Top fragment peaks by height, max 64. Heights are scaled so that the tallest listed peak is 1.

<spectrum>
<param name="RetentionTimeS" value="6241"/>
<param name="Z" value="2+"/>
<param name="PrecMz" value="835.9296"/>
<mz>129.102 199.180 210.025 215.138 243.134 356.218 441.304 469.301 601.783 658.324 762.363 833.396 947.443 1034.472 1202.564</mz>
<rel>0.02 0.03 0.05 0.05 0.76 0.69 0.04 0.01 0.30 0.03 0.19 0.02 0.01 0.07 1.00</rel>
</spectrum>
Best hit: LEIIPASNAPSDQTSK
Assignment confidence: strong, 90%
Formula: C71H119N19O27; Bonds covered: 7 of 15; Source protein: Tail-specific protease prc (prc, Q88M55); Protein's organism: Pseudomonas putida; Measured neutral mass: 1669.845 Da; Residues whose order the peaks leave open: L1-E2, P5-A6, P10-K16
Fragment matches: 762.363 = y7 | 833.396 = y8 | 947.443 = y9 | 1034.472 = y10 | 1202.564 = y12 | 601.783 = y12^2 | 658.324 = y13^2 | 243.134 = b2 | 356.218 = b3 | 469.301 = b4 | 129.102 = y1-H2O | 215.138 = a2 | 441.304 = a4

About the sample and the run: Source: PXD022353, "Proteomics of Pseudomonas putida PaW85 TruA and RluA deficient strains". The sample material stems from Pseudomonas putida KT2440. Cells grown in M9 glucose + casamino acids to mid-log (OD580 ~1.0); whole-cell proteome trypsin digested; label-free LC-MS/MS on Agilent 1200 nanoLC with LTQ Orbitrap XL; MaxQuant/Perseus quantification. Conditions of this sample: strain: PaW85 (KT2440 isogenic); material: whole cells; genotype: wild type; medium: M9 glucose + casamino acids; time: mid-log phase. Proteolytic enzyme: trypsin. These spectra were measured on LTQ Orbitrap XL.